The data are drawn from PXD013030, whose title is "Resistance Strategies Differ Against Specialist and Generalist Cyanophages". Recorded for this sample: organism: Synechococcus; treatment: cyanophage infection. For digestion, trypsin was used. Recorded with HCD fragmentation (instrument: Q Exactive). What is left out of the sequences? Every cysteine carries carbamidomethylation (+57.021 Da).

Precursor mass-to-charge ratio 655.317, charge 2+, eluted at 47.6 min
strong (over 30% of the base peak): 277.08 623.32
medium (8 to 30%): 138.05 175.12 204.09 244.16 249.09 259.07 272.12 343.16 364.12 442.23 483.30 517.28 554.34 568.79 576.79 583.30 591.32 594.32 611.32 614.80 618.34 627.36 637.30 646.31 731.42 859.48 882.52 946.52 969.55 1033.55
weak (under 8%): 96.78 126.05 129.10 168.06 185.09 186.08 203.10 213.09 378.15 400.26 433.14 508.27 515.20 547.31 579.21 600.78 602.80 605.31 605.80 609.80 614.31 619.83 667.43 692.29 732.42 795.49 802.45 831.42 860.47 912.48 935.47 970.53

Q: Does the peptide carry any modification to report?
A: Yes. Mods: oxidation on M1 and oxidation on M9.

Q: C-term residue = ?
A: K, that is, lysine.

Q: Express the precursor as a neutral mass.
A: Taking the proton mass 1.00728 off the m/z and then multiplying by 2 gives 1308.619 Da.

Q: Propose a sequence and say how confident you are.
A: M(+15.99)ESSGAIAM(+15.99)RPK, very strong, 99%

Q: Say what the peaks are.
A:
y2: 244.16
y3: 400.26
y4: 547.31
y5: 618.34
y6: 731.42
y7: 802.45
y8: 859.48
y9: 946.52
y10: 1033.55
y10^2: 517.28
b2: 277.08
b3: 364.12
b6: 579.21
b7: 692.29
y1-H2O: 129.10
y5-CH4SO: 554.34
y6-CH4SO: 667.43
y9-CH4SO: 882.52
y10-CH4SO: 969.55
y10-H2O^2: 508.27
b2-CH4SO: 213.09
b2-H2O: 259.07
b4-H2O: 433.14
a2: 249.09
parent-CH4SO^2: 623.32
parent-H2O^2: 646.31

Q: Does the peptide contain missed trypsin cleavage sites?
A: No missed cleavages.

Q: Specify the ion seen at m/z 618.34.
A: m/z 618.34 is labelled y5, which refers to the last 5 residues (AMRPK), charge 1+.

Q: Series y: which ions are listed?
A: y2, y3, y4, y5, y6, y7, y8, y9 and y10.

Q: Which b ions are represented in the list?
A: b2, b3, b6 and b7.